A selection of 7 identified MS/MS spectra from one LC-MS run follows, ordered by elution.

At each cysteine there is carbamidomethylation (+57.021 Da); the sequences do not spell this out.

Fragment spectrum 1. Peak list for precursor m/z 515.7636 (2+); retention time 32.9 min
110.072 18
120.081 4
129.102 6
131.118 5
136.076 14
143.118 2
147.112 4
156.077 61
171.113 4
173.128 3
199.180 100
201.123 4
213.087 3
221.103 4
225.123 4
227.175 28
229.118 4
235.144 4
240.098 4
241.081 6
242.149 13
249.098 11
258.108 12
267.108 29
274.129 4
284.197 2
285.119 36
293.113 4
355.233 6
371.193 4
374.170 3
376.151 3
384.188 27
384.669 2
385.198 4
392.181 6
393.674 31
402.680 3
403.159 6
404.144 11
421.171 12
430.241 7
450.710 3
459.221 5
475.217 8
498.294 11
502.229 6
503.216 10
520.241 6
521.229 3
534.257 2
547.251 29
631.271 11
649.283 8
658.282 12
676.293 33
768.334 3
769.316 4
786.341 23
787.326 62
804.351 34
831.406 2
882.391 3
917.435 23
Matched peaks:
mz,ion
110.07,H immonium
136.08,Y immonium
156.08,y1
199.18,a2
201.12,internal VE-CO
227.18,b2
229.12,internal VE
240.10,internal QE-H2O
242.15,internal LQ
258.11,internal QE
267.11,y2-H2O
274.13,y4²⁺
285.12,y2
293.11,internal EY
355.23,b3
371.19,internal LQE
374.17,internal EYV-H2O
384.19,y3
392.18,internal EYV
393.67,y6-H2O²⁺
402.68,y6²⁺
403.16,internal QEY-H2O
421.17,internal QEY
450.71,y7-NH3²⁺
459.22,y7²⁺
520.24,internal QEYV
534.26,internal LQEY
547.25,y4
658.28,y5-H2O
676.29,y5
786.34,y6-H2O
787.33,y6-NH3
804.35,y6
917.44,y7
Peptide: ILQEYVEH (prob. 99%)
PTMs: none
Precursor mass error: -0.4 ppm
Source protein: Asparagine synthetase [glutamine-hydrolyzing] (ASNS, P08243)
Stretches of unproven order: none

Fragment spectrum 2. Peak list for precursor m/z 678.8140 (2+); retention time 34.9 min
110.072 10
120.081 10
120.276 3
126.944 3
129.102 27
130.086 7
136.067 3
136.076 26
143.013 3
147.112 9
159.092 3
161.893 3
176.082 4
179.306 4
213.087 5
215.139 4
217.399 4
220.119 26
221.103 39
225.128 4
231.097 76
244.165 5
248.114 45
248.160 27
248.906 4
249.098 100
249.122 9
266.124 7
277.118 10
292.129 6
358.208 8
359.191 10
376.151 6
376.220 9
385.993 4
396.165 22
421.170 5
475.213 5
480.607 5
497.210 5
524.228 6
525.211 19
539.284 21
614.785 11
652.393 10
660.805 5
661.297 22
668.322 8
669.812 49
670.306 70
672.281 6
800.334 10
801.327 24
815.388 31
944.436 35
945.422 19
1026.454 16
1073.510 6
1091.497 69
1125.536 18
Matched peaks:
mz,ion
110.07,H immonium
120.08,F immonium
129.10,y1-H2O
130.09,y1-NH3
136.08,Y immonium
147.11,y1
248.11,b2-H2O
248.16,y2
249.10,b2-NH3
249.12,internal FE-CO
266.12,b2
277.12,internal FE
292.13,internal YQ
358.21,y3-H2O
359.19,y3-NH3
376.22,y3
396.17,b3-NH3
421.17,internal EYQ
524.23,b4-H2O
525.21,b4-NH3
539.28,y4
614.79,y9²⁺
668.32,y5
669.81,precursor-H2O²⁺
670.31,precursor-NH3²⁺
672.28,b5-NH3
800.33,b6-H2O
801.33,b6-NH3
815.39,y6
944.44,y7
1091.50,y8
Peptide: QHFEFEYQTK (prob. 99%)
PTMs: none
Precursor mass error: -0.9 ppm
Source protein: Asparagine synthetase [glutamine-hydrolyzing] (ASNS, P08243)
Stretches of unproven order: none

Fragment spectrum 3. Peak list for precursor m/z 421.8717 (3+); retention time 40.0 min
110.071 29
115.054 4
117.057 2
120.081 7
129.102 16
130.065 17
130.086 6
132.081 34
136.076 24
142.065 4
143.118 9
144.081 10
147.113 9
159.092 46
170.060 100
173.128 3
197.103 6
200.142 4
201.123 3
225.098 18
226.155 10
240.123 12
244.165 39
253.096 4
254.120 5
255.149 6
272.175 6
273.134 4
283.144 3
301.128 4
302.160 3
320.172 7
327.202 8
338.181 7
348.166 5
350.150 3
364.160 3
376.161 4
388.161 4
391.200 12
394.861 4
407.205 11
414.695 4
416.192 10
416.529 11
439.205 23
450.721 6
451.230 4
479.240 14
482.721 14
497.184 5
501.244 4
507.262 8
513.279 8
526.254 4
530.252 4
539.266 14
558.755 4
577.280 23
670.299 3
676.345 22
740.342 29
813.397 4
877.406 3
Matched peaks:
mz,ion
110.07,H immonium
129.10,y1-H2O
130.09,y1-NH3
136.08,Y immonium
147.11,y1
159.09,W immonium
226.16,y2-H2O
244.17,y2
272.18,a2
320.17,internal LSH-H2O
327.20,y3-CH4SO
338.18,internal LSH
388.16,internal SHY
391.20,y3
407.21,y6-CH4SO²⁺
416.19,precursor-NH3³⁺
416.53,precursor-NH3³⁺ M+1
439.21,y6²⁺
450.72,y7-CH4SO²⁺
482.72,y7²⁺
497.18,internal YWM(+15.99)
501.24,internal LSHY
507.26,y8-CH4SO²⁺
513.28,y4-CH4SO
530.25,y8-H2O²⁺
539.27,y8²⁺
577.28,y4
676.35,y5-CH4SO
740.34,y5
877.41,y6
Peptide: WLSHYWM(+15.99)PK (prob. 99%)
PTMs: oxidation on M7
Precursor mass error: +2.1 ppm
Source protein: Asparagine synthetase [glutamine-hydrolyzing] (ASNS, P08243)
Stretches of unproven order: none

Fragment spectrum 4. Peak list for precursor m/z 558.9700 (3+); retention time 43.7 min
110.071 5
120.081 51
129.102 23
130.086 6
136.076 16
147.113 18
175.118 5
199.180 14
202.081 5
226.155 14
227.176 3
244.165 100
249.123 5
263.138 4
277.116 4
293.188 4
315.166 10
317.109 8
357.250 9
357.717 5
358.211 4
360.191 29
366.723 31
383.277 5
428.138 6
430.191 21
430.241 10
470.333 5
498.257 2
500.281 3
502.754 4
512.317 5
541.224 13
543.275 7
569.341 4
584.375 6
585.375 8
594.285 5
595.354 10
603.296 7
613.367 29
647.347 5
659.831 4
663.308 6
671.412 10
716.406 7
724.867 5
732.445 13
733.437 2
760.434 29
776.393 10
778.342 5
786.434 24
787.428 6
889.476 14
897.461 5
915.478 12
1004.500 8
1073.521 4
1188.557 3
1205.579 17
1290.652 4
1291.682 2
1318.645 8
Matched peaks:
mz,ion
120.08,F immonium
129.10,y1-H2O
130.09,y1-NH3
147.11,y1
199.18,a2
202.08,internal SN
226.16,y2-H2O
227.18,b2
244.17,y2
249.12,internal TF
277.12,internal FE
315.17,internal SNL
317.11,internal DSN
357.25,y3
383.28,b3
430.19,internal DSNL
470.33,y4
500.28,internal LRET
502.75,b8²⁺
512.32,b4
584.38,y5
585.38,a5
594.29,b10-H2O²⁺
595.35,b5-H2O
603.30,b10²⁺
613.37,b5
659.83,b11²⁺
671.41,y6
724.87,y12²⁺
760.43,b6
786.43,y7
889.48,b7
897.46,y8-H2O
915.48,y8
1004.50,b8
1073.52,b9-H2O
1188.56,b10-NH3
1205.58,b10
Peptide: LLRETFEDSNLIPK (prob. 90%)
PTMs: none
Precursor mass error: -6.4 ppm
Source protein: Asparagine synthetase [glutamine-hydrolyzing] (ASNS, P08243)
Stretches of unproven order: none

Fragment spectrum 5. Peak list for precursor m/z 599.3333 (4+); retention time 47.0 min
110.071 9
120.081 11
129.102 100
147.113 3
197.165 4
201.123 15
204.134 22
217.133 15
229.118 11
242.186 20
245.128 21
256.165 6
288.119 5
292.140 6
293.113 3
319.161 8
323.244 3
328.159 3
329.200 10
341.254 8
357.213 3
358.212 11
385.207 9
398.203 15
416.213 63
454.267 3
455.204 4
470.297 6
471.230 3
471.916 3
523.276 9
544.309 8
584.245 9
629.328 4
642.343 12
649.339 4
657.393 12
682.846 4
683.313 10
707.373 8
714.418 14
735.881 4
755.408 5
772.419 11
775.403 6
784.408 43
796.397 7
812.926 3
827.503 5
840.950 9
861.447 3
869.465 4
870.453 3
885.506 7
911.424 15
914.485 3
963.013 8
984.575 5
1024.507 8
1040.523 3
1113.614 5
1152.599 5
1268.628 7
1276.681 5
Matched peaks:
mz,ion
110.07,H immonium
120.08,F immonium
129.10,y1-H2O
147.11,y1
201.12,internal VE-CO
204.13,y2
217.13,internal PF-CO
229.12,internal VE
242.19,b2
245.13,internal PF
292.14,internal PGH
293.11,internal YE
319.16,y3
323.24,b3-H2O
329.20,y6²⁺
341.25,b3
357.21,internal KVE
358.21,internal PFL
398.20,y4-H2O
416.21,y4
454.27,b8-NH3²⁺
455.20,internal PGHY
470.30,b4
471.92,y12³⁺
523.28,y14³⁺
544.31,y5
584.25,internal PGHYE
642.34,y17³⁺
657.39,y6
683.31,internal PGHYEV
707.37,y12²⁺
714.42,b6
735.88,y13²⁺
755.41,b13²⁺
772.42,y7
775.40,y14-H2O²⁺
784.41,y14²⁺
827.50,b7
840.95,y15²⁺
869.47,b15²⁺
885.51,y8
914.49,y16²⁺
963.01,y17²⁺
984.58,y9
1113.61,y10
1276.68,y11
Peptide: LKVEPFLPGHYEVLDLKPN(+0.98)GK (prob. 99%)
PTMs: deamidation on N19
Precursor mass error: +1.9 ppm
Source protein: Asparagine synthetase [glutamine-hydrolyzing] (ASNS, P08243)
Stretches of unproven order: L1-K2

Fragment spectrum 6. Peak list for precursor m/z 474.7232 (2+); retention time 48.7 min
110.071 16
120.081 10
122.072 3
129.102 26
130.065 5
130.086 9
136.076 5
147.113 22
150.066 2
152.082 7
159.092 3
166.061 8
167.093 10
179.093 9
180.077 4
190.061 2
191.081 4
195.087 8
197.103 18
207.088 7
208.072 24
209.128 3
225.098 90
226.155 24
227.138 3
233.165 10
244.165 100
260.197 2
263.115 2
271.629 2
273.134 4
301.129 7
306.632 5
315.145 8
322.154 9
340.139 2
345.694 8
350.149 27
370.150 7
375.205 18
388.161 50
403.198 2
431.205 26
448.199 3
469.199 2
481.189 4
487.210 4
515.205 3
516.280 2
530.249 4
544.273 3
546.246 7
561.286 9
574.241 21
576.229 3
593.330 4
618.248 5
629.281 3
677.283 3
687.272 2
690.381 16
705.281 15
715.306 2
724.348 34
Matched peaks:
mz,ion
110.07,H immonium
129.10,y1-H2O
130.09,y1-NH3
136.08,Y immonium
147.11,y1
159.09,W immonium
197.10,a2
207.09,b2-H2O
225.10,b2
226.16,y2-H2O
227.14,y2-NH3
244.17,y2
273.13,internal HY-CO
301.13,internal HY
322.15,internal YW-CO
350.15,internal YW
370.15,b3-H2O
375.21,y3
388.16,b3
431.21,y6²⁺
481.19,internal YWM
487.21,internal HYW
546.25,a4
561.29,y4
574.24,b4
618.25,internal HYWM
677.28,a5
687.27,b5-H2O
705.28,b5
724.35,y5
Peptide: SHYWMPK (prob. 99%)
PTMs: none
Precursor mass error: -0.5 ppm
Source protein: Asparagine synthetase [glutamine-hydrolyzing] (ASNS, P08243)
Stretches of unproven order: none

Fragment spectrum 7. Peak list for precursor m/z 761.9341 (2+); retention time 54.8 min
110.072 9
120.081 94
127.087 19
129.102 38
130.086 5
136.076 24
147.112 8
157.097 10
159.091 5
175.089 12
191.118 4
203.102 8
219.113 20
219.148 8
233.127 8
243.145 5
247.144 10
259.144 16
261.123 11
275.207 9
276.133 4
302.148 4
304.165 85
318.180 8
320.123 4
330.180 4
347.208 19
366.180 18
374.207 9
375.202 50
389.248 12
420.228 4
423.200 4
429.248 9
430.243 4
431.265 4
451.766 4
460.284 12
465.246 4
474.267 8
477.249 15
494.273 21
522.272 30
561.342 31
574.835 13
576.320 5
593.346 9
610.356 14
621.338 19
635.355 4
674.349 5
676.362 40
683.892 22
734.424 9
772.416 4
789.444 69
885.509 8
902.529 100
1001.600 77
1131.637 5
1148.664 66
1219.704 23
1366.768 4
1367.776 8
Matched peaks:
mz,ion
120.08,F immonium
129.10,a2
130.09,y1-NH3
147.11,y1
157.10,b2
191.12,internal FA-CO
219.11,internal FA
219.15,internal VF-CO
243.15,internal NK
247.14,internal VF
275.21,y2
304.17,b3
318.18,internal VFA
347.21,a4
366.18,internal FAF
375.20,b4
389.25,y3
431.27,internal AFVL
451.77,y8²⁺
460.28,y4
465.25,internal VFAF
494.27,a5
522.27,b5
574.84,y10²⁺
593.35,a6
610.36,y11²⁺
621.34,b6
676.36,y6
683.89,y12²⁺
734.42,b7
772.42,y7-NH3
789.44,y7
885.51,y8-NH3
902.53,y8
1001.60,y9
1131.64,y10-NH3
1148.66,y10
1219.70,y11
1366.77,y12
Peptide: GVFAFVLLDTANKK (prob. 99%)
PTMs: none
Precursor mass error: -1.2 ppm
Source protein: Asparagine synthetase [glutamine-hydrolyzing] (ASNS, P08243)
Stretches of unproven order: G1-V2, D9-T10

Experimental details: Sample: Homo sapiens. Acquired with HCD fragmentation.